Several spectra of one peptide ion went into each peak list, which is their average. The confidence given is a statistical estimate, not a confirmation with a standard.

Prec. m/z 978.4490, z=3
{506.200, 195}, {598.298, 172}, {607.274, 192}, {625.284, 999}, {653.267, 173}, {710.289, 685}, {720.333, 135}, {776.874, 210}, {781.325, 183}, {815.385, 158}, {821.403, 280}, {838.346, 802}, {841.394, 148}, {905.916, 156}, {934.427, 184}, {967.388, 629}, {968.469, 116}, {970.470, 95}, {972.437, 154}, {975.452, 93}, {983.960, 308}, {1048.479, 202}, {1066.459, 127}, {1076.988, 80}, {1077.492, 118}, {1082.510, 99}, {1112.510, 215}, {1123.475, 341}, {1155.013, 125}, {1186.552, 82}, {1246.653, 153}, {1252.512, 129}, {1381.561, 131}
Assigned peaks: 506.200 y4 | 653.267 y5 | 710.289 y6 | 781.325 y7 | 838.346 y8 | 967.388 y9 | 1066.459 y10 | 1123.475 y11 | 1252.512 y12 | 1381.561 y13 | 1155.013 y21++ | 625.284 b6 | 821.403 b8 | 968.469 b9 | 1082.510 b10 | 598.298 b11++ | 720.333 b13++ | 776.874 b14++ | 841.394 b15++ | 905.916 b16++ | 934.427 b17++ | 983.960 b18++ | 1048.479 b19++ | 1076.988 b20++ | 1112.510 b21++ | 607.274 b6-H2O | 975.452 b18-NH3++ | 972.437 precursor-H2O+++ | 1077.492 b20++ isotope
Candidate peptides:
1. HVDSSVPVFNLEDIEEGVEGAGFDDEK (0.99)
Elemental formula: C127H189N31O49 | Order not shown by the fragments: H1-V6, P7-V8, E12-D13, D24-K27

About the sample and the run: Species sampled: Zea mays. The fragments were produced by CID.